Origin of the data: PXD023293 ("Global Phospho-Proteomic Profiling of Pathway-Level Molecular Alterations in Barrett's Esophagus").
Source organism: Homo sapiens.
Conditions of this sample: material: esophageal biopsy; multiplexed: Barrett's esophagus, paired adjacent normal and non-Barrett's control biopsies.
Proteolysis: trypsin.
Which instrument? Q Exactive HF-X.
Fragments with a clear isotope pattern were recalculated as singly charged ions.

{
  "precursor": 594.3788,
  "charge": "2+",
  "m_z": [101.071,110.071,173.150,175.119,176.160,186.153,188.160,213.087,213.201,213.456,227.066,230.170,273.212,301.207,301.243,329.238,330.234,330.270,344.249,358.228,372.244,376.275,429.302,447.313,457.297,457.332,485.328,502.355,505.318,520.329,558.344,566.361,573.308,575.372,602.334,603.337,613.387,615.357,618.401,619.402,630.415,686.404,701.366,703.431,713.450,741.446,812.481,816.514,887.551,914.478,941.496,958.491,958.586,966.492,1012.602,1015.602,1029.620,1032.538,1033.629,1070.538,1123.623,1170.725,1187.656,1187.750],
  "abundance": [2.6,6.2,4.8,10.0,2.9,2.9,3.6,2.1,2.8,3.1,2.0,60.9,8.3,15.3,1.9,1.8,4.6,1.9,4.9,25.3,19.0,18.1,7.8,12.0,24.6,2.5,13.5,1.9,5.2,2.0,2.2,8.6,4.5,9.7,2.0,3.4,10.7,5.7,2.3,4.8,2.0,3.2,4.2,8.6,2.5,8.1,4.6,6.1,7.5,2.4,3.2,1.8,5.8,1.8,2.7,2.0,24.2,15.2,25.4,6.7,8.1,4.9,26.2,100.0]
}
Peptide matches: {"[TMT6plex]-AALQQAK[TMT6plex]": "low", "[TMT6plex]-AALQAQK[TMT6plex]": "very low"}
The peaks leave doubt about the order of one residue pair.
Explained peaks under the best match:
376.275 y1
447.313 y2
575.372 y3
703.431 y4
816.514 y5
887.551 y6
301.207 b1
372.244 b2
485.328 b3
613.387 b4
741.446 b5
812.481 b6
429.302 y2-H2O
558.344 y3-NH3
686.404 y4-NH3
273.212 a1
344.249 a2
457.332 a3
713.450 a5
1187.750 p
101.071 immonium Q
230.170 tag ion